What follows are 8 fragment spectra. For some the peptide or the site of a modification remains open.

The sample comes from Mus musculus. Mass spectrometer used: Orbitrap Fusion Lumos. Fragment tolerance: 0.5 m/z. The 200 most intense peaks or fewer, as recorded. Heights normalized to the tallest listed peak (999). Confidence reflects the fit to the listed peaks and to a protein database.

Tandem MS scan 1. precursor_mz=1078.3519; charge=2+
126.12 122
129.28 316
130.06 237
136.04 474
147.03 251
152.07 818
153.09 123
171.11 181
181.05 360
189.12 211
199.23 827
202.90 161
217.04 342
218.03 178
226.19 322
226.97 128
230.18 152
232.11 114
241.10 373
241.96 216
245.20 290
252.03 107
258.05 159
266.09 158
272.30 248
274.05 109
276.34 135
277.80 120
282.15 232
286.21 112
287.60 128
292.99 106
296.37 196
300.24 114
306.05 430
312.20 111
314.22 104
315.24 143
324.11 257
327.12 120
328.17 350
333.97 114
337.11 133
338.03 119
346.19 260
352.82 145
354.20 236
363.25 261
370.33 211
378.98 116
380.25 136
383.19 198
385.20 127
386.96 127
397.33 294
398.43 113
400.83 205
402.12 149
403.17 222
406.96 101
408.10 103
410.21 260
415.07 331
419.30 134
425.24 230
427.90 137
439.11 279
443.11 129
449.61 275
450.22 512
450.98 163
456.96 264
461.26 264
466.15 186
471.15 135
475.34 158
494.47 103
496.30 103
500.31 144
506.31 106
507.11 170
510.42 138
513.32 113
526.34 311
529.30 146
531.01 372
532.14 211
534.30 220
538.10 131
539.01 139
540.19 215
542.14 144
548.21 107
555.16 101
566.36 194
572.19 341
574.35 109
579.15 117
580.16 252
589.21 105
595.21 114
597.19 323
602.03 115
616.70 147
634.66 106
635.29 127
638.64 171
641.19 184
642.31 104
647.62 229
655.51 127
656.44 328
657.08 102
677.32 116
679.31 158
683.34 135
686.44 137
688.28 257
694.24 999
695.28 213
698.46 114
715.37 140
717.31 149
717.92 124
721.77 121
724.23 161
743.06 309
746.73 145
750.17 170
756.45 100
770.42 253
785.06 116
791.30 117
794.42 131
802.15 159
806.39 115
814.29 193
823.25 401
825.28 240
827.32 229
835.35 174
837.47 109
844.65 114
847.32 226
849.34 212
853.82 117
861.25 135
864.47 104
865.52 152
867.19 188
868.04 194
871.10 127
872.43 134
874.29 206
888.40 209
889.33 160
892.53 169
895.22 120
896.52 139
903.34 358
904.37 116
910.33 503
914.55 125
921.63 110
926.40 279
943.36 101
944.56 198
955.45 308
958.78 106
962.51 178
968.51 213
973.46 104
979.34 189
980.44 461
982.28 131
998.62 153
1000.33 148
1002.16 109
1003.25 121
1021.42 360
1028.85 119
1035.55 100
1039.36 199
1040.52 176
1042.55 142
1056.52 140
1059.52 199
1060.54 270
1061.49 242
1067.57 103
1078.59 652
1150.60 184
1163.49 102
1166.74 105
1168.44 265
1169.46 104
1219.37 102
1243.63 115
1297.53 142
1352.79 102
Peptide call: no peptide assigned

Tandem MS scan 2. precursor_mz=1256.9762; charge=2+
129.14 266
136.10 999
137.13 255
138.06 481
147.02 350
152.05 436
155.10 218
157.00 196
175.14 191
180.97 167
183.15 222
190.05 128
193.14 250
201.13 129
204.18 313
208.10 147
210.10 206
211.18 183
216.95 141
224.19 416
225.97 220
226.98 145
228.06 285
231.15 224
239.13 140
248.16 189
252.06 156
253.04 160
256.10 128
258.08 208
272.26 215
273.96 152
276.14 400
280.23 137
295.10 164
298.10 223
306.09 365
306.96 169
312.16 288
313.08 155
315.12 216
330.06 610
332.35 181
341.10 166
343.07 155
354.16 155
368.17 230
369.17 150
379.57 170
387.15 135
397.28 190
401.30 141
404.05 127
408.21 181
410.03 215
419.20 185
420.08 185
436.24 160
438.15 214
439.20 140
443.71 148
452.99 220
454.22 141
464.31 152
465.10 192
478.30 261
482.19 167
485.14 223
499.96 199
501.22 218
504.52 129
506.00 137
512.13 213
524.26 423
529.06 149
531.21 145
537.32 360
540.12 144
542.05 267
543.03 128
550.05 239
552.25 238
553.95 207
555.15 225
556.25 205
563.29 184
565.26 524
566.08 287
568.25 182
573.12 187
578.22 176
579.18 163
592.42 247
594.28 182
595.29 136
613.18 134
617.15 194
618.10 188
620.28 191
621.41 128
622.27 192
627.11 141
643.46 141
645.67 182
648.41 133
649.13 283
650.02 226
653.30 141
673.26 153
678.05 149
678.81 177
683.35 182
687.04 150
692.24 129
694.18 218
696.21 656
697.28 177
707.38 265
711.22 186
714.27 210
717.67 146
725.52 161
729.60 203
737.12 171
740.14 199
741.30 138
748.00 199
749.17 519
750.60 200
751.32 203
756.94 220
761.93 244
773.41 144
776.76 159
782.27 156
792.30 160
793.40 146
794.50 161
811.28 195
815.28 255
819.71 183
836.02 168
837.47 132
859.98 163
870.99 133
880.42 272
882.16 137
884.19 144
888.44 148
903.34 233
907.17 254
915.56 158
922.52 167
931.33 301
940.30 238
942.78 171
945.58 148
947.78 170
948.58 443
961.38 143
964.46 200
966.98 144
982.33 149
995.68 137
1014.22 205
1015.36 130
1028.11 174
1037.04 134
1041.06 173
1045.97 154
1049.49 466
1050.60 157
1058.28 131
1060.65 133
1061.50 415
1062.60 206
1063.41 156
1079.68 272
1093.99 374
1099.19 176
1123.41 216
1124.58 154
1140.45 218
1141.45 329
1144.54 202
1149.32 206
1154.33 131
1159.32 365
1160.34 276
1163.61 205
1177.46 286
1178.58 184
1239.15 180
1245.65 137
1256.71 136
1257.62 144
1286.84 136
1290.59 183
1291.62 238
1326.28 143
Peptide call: ASS(ph)IDS(ph)ASNTELQTHDMSSDEK (30%) / AS(ph)S(ph)IDSASNTELQTHDMSSDEK (20%) / ASS(ph)IDSASNT(ph)ELQTHDMSSDEK (15%) / AS(ph)SIDS(ph)ASNTELQTHDMSSDEK (10%)
The site of the modification is ambiguous.
Ions assigned for the first candidate:
m/z 696.21: y6
m/z 565.26: y5
m/z 1049.49: y9
m/z 948.58: y8
m/z 276.14: y2
m/z 147.02: y1
m/z 931.33: y17-H3PO4++ or y8-NH3
m/z 1177.46: y10
m/z 228.06: b3-H3PO4
m/z 478.30: y4
m/z 298.10: a3
m/z 694.18: b7-H3PO4
m/z 811.28: y7
m/z 1178.58: y10 isotope
m/z 1290.59: y11
m/z 697.28: y6 isotope
m/z 341.10: b4-H3PO4
m/z 792.30: b7
m/z 1050.60: y9 isotope

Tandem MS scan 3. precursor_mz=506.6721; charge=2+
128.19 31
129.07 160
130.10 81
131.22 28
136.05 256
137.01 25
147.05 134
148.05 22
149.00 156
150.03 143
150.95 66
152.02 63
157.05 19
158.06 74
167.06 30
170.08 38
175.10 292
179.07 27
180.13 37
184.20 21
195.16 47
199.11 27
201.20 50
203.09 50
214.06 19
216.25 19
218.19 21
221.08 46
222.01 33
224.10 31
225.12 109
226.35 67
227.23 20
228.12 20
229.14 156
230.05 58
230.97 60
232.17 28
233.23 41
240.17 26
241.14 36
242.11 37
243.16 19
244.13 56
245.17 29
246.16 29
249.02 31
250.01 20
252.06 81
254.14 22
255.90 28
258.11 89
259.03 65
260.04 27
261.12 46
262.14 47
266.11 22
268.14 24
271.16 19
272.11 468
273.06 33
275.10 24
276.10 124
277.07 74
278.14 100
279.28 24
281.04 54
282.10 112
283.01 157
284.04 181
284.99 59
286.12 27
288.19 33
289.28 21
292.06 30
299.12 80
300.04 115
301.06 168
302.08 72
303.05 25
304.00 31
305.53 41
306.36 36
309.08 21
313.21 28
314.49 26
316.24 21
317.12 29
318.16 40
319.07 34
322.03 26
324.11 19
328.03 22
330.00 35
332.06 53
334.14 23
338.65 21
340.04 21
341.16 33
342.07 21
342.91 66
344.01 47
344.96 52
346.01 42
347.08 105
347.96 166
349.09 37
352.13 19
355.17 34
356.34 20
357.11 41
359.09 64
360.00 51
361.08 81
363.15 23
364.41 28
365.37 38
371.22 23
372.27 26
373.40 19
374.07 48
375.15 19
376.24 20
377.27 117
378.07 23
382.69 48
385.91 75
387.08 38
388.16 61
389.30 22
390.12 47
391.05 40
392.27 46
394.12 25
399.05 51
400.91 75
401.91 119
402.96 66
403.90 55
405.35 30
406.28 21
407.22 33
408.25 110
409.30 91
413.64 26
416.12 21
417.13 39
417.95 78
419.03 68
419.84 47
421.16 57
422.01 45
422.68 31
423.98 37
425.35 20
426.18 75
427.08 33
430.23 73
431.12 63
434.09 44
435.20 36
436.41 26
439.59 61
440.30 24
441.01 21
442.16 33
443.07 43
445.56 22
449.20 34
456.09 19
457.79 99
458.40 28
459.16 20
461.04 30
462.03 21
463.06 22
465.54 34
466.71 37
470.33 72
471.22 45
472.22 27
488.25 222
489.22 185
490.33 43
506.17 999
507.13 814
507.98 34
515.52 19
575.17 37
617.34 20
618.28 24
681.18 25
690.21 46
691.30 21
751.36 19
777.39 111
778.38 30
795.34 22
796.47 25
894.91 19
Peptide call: HS(ph)DTDSDR (55%) / HSDT(ph)DSDR (30%) / HSDTDS(ph)DR (10%)
The site of the modification is ambiguous.
Ions assigned for the first candidate:
m/z 175.10: y1
m/z 377.27: y3
m/z 777.39: y7-H3PO4
m/z 457.79: precursor-H3PO4++
m/z 778.38: y7-H3PO4 isotope
m/z 322.03: b3-H3PO4
m/z 378.07: y3 isotope

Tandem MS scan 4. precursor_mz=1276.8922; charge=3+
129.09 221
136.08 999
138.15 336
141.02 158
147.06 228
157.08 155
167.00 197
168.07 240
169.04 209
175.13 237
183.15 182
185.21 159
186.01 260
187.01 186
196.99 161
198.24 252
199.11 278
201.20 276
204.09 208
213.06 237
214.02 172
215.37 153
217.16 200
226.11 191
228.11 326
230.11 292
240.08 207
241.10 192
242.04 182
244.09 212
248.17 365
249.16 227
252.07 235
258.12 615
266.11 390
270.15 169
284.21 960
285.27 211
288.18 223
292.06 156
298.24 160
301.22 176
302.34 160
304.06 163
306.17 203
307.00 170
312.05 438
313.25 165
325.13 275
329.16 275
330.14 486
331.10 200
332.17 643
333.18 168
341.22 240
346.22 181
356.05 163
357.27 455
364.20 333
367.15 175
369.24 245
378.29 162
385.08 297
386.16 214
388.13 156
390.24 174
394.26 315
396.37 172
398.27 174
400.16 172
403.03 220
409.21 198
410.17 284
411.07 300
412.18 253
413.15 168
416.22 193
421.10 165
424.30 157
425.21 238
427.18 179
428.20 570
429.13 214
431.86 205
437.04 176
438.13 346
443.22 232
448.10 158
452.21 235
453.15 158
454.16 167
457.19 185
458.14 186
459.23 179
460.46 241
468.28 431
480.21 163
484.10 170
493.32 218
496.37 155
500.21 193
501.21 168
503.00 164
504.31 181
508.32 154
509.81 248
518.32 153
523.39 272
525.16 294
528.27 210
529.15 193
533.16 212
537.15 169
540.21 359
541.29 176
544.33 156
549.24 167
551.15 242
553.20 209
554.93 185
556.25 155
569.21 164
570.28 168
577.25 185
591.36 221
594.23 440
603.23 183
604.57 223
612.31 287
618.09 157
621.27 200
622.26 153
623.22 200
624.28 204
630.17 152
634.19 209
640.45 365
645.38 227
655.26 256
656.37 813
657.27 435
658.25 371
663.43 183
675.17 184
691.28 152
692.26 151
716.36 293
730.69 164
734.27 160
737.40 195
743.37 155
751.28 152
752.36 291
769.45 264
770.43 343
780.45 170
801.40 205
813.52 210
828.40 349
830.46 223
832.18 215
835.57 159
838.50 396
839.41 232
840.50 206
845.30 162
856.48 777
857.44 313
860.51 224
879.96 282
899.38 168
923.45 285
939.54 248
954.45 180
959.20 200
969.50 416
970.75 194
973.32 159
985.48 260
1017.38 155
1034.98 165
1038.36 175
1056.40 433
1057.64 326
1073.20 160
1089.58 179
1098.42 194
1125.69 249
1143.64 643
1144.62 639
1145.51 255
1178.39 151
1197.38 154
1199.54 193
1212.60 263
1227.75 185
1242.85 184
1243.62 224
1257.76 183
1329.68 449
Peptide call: unknown

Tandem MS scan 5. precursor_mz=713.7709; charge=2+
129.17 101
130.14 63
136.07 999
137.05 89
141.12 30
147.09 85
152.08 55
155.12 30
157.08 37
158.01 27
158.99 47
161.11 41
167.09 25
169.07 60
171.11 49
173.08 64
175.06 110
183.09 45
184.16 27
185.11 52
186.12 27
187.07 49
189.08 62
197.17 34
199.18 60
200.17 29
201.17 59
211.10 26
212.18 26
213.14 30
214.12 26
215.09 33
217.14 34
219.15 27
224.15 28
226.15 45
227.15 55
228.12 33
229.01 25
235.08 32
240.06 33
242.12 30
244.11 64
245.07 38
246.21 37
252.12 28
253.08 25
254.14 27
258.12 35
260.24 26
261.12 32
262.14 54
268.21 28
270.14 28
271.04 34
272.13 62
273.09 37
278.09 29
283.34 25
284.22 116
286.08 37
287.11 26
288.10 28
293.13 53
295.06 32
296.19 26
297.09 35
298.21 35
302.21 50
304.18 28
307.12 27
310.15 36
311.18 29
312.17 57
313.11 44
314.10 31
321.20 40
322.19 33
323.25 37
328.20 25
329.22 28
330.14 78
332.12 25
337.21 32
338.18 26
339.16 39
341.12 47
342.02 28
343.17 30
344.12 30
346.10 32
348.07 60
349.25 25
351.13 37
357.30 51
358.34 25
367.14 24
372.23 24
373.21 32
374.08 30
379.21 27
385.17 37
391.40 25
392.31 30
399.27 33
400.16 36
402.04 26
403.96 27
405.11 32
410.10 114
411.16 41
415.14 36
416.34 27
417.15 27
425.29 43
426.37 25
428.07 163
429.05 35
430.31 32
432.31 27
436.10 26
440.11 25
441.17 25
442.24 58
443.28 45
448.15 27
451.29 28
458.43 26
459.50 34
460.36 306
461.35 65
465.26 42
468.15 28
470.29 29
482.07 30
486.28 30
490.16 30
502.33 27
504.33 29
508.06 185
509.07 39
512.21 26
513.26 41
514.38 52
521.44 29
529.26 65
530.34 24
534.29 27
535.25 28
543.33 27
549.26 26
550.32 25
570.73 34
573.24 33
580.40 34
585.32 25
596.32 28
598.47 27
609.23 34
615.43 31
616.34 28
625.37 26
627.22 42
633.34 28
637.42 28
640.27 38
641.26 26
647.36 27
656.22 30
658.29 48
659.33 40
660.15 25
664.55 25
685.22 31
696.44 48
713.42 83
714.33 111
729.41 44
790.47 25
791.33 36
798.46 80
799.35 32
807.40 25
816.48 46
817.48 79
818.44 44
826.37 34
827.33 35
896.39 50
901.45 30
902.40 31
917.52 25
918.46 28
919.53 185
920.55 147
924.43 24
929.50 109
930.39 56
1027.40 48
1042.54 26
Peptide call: unknown

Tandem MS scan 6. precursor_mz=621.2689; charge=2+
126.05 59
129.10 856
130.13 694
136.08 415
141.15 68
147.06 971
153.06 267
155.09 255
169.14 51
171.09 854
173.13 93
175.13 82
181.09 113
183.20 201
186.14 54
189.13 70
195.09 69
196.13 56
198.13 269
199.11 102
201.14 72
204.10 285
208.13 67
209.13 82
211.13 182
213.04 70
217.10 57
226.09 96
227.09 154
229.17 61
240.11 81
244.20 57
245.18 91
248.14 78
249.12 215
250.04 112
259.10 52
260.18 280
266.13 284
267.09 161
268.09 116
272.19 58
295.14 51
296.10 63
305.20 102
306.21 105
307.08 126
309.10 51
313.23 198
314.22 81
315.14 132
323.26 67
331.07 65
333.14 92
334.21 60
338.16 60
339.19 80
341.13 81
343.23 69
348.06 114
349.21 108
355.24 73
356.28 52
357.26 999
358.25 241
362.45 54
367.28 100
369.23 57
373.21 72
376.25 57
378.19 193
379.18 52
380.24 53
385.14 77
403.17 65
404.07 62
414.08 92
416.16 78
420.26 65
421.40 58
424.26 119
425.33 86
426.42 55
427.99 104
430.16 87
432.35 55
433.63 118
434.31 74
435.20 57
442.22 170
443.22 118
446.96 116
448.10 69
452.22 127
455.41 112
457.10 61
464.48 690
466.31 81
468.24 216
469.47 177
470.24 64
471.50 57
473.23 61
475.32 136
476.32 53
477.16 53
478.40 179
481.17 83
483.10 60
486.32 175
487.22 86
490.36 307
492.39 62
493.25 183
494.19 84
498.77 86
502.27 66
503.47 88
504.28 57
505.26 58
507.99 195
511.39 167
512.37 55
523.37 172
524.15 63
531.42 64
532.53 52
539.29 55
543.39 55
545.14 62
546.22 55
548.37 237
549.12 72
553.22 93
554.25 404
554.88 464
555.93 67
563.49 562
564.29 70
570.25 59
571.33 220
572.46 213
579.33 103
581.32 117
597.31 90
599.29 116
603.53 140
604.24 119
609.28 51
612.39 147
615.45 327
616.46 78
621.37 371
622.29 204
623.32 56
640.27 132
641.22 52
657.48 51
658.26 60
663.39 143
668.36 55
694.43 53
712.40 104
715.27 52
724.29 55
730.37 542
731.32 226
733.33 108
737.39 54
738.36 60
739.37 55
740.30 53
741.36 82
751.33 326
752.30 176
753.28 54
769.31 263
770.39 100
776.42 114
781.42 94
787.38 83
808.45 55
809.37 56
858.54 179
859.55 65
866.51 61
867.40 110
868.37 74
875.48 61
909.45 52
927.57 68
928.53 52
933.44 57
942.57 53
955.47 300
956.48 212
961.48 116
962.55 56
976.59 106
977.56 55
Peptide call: ESS(ph)KDEEPLK (65%) / ES(ph)SKDEEPLK (30%)
The site of the modification is ambiguous.
Ions assigned for the first candidate:
m/z 357.26: y3
m/z 147.06: y1
m/z 129.10: y1-H2O
m/z 464.48: y8-H3PO4++
m/z 730.37: y6
m/z 615.45: y5
m/z 260.18: y2
m/z 358.25: y3 isotope
m/z 731.32: y6 isotope
m/z 468.24: y4-H2O
m/z 858.54: y7
m/z 486.32: y4
m/z 612.39: precursor-H2O++
m/z 712.40: y6-H2O
m/z 597.31: y5-H2O
m/z 787.38: b7-H3PO4
m/z 616.46: y5 isotope
m/z 189.13: a2
m/z 927.57: y8-H3PO4
m/z 859.55: y7 isotope
m/z 658.26: b6-H3PO4
m/z 217.10: b2
m/z 928.53: y8-H3PO4 isotope
m/z 609.28: b5-H2O

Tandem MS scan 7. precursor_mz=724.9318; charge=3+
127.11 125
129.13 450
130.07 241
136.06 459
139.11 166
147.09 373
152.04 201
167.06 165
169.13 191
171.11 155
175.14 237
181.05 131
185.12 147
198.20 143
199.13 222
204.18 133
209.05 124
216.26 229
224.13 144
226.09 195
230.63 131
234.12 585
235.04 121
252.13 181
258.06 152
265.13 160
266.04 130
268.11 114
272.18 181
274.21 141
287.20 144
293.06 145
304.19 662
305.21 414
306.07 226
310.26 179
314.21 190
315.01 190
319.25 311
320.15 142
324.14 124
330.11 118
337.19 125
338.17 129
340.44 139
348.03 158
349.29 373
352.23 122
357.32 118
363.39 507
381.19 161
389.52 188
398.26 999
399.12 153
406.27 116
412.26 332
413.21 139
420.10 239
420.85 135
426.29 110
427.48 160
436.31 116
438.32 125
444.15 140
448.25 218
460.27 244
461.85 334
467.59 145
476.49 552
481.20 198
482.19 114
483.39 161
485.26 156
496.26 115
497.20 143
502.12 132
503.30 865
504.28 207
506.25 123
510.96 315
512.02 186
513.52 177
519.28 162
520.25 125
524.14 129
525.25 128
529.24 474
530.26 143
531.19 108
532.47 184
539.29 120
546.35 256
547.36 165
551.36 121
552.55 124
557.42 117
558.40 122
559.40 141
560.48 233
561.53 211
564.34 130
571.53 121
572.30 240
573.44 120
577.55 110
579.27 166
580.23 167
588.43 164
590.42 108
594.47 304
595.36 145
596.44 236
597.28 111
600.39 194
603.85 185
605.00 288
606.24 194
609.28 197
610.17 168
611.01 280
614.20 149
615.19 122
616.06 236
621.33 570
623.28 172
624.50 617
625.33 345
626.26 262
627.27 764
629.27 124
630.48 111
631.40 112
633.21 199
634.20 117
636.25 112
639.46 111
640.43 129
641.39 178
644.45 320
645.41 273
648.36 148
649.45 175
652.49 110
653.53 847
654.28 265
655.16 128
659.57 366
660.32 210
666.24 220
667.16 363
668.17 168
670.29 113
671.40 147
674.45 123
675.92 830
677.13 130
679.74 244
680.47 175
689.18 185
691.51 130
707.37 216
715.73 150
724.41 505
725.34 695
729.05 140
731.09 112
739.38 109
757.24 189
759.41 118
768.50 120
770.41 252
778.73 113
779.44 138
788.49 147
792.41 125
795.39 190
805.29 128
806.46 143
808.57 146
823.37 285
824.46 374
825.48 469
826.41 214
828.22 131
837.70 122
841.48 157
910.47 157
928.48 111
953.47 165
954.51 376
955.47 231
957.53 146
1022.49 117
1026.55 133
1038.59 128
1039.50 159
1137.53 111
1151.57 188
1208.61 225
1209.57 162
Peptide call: S(ph)PHRS(ph)PVQS(ph)AESS(ph)PTASK (80%) / S(ph)PHRS(ph)PVQS(ph)AES(ph)SPTASK (15%)
The site of the modification is ambiguous.
Ions assigned for the first candidate:
m/z 503.30: y5
m/z 304.19: b3-H3PO4
m/z 234.12: y2
m/z 476.49: b8-H3PO4++
m/z 363.39: b5++
m/z 129.13: y1-H2O
m/z 305.21: y3
m/z 147.09: y1
m/z 644.45: b10++
m/z 823.37: b7-H3PO4
m/z 460.27: b4-H3PO4
m/z 572.30: y6-H3PO4
m/z 504.28: y5 isotope
m/z 757.24: y7
m/z 167.06: b2-H3PO4
m/z 265.13: b2
m/z 805.29: b6-NH3
m/z 573.44: y6-H3PO4 isotope
m/z 406.27: y4
m/z 670.29: y6

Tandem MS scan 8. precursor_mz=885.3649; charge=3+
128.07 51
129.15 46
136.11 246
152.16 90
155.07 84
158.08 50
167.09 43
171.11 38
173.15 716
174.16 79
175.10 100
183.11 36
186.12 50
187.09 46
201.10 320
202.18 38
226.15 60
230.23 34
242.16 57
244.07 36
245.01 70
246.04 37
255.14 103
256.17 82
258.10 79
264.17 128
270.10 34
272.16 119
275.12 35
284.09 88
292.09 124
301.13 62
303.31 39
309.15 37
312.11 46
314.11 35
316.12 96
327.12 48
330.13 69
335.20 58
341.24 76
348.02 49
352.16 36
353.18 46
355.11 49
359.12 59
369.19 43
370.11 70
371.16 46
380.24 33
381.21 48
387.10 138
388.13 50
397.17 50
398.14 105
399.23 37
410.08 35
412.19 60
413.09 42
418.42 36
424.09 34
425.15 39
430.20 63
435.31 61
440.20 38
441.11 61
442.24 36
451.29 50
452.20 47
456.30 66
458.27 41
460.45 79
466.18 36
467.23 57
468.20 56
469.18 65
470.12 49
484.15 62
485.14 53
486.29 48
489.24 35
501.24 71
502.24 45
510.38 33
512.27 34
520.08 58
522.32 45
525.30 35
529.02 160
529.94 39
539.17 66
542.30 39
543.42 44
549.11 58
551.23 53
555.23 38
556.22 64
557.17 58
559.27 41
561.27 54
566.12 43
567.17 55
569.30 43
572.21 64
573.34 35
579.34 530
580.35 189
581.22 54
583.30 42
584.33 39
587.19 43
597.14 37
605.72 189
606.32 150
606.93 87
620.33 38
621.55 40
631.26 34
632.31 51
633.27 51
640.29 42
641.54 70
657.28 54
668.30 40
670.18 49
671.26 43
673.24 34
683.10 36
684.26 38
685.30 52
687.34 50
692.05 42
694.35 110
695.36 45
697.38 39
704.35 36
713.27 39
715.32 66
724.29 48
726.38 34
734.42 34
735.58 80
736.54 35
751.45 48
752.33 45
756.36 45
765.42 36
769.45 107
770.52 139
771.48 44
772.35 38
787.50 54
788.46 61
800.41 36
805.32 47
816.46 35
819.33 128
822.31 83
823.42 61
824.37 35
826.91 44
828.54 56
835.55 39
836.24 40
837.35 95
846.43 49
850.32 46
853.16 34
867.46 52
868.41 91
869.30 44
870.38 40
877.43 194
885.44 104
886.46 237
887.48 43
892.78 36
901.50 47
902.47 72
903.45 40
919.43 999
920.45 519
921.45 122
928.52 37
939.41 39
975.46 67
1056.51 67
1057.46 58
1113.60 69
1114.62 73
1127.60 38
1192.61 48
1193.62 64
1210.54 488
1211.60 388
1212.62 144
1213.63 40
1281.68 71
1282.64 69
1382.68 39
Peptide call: TVMS(ph)GENADEASTAPGHPQDGSYPR (90%) / T(ph)VMSGENADEASTAPGHPQDGSYPR (5%)
The site of the modification is ambiguous.
Ions assigned for the first candidate:
m/z 919.43: y8
m/z 173.15: a2
m/z 579.34: y5
m/z 920.45: y8 isotope
m/z 1210.54: y11
m/z 1211.60: y11 isotope
m/z 201.10: b2
m/z 136.11: Y immonium
m/z 580.35: y5 isotope
m/z 605.72: y11++
m/z 529.02: y9++
m/z 272.16: y2
m/z 694.35: y6
m/z 255.14: y2-NH3
m/z 175.10: y1
m/z 822.31: y7
m/z 1281.68: y12
m/z 1282.64: y12 isotope
m/z 1056.51: y9
m/z 556.22: b5
m/z 435.31: y3
m/z 685.30: b6
m/z 522.32: y4
m/z 695.36: y6 isotope
m/z 1382.68: y13